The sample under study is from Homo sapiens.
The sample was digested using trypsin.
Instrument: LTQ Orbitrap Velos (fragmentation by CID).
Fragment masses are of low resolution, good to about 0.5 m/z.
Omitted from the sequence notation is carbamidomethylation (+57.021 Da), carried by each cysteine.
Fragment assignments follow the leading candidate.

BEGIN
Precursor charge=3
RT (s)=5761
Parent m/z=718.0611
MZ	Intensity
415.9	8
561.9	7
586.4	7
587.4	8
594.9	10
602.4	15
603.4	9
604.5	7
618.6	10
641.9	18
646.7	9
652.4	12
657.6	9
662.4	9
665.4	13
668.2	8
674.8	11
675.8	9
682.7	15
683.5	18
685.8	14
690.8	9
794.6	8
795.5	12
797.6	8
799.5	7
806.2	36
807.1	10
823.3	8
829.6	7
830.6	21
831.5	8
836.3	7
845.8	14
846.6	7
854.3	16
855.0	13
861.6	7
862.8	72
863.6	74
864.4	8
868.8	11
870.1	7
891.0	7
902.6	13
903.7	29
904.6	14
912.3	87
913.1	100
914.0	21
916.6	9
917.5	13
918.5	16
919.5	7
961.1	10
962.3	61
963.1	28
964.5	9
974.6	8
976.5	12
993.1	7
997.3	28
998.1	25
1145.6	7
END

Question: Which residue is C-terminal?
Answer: Lysine, i.e. K.

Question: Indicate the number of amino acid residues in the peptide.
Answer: Residues: 20.

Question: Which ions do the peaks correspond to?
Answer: 602.4 (y5); 830.6 (y7); 415.9 (y7^2+); 917.5 (y8); 1145.6 (y10); 806.2 (y14^2+); 862.8 (y15^2+); 912.3 (y16^2+); 962.3 (y17^2+); 641.9 (y17^3+); 561.9 (b11^2+); 618.6 (b12^2+); 831.5 (y7 M+1)

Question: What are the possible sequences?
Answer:
* GTAVVNGEFK(+4)DLSLDDFK(+4)GK(+4) [99%]

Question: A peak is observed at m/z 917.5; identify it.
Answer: m/z: 917.5 | Ion: y8 | Description: the last 8 residues (SLDDFKGK), charge 1+